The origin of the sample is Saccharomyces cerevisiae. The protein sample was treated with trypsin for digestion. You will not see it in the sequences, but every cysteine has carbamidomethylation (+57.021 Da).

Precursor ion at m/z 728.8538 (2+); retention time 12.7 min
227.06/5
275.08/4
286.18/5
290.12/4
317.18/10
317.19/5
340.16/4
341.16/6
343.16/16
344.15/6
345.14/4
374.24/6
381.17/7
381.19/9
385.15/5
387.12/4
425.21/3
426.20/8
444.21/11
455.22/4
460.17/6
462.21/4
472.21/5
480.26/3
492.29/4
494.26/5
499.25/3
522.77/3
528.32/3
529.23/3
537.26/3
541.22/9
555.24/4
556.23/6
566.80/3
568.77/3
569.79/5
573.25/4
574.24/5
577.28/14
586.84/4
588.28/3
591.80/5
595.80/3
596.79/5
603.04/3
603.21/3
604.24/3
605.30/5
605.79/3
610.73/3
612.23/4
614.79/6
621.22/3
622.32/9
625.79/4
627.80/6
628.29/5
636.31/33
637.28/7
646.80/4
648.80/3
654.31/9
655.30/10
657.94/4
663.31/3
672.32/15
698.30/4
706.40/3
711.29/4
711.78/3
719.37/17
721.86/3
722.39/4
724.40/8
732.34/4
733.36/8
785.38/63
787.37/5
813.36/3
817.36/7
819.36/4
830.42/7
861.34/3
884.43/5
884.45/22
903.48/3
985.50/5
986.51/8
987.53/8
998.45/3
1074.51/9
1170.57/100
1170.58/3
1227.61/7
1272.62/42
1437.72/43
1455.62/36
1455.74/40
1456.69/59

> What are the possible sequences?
{"LDNETVYQIM[Oxidation]SK": 0.99}

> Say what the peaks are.
381.17 -> y3 | 494.26 -> y4 | 622.32 -> y5 | 785.38 -> y6 | 884.45 -> y7 | 985.50 -> y8 | 614.79 -> y10(2+) | 343.16 -> b3 | 472.21 -> b4 | 573.25 -> b5 | 672.32 -> b6 | 317.18 -> y3-CH4SO | 605.30 -> y5-NH3 | 605.79 -> y10-H2O(2+) | 663.31 -> y11-H2O(2+) | 555.24 -> b5-H2O | 556.23 -> b5-NH3 | 654.31 -> b6-H2O | 655.30 -> b6-NH3 | 817.36 -> b7-H2O | 1456.69 -> prec | 345.14 -> internal NET | 460.17 -> internal DNET